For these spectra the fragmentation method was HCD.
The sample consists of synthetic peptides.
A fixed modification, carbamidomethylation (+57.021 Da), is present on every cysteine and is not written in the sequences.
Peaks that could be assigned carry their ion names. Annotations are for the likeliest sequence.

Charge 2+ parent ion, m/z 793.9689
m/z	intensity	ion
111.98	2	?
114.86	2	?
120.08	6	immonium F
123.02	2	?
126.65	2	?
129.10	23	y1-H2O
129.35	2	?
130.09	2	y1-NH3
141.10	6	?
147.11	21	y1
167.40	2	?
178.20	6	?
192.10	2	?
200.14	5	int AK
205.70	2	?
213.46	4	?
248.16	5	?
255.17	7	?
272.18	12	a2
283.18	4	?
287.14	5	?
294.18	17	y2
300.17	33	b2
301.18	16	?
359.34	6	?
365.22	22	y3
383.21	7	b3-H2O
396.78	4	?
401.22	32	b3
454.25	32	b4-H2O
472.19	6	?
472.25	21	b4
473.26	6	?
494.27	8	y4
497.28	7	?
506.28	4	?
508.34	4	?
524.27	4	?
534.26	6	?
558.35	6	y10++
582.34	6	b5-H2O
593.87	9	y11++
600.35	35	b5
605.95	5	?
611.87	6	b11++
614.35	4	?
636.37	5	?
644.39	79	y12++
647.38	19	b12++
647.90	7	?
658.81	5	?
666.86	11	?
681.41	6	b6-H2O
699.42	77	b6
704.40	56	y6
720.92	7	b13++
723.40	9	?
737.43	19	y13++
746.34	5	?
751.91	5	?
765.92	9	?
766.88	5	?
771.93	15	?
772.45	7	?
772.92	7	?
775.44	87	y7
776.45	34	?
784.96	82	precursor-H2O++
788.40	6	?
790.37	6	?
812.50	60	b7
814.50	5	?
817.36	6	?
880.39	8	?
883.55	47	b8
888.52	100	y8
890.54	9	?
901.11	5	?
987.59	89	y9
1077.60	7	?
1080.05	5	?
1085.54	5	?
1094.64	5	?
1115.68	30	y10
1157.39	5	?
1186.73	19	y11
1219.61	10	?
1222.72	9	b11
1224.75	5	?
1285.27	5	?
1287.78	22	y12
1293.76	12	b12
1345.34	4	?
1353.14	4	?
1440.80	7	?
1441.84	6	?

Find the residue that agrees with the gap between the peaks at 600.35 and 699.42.
It works out to 99.07, which fits valine (V) (residue mass 99.07).

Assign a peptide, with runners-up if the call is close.
IWTAKVIAPLEAFK (near certain, 99%)

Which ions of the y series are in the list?
y1, y2, y3, y4, y6, y7, y8, y9, y10, y11, y12 and y13.

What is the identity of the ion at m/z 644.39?
That's y12++ at m/z 644.39, in other words the last 12 residues (TAKVIAPLEAFK), charge 2+.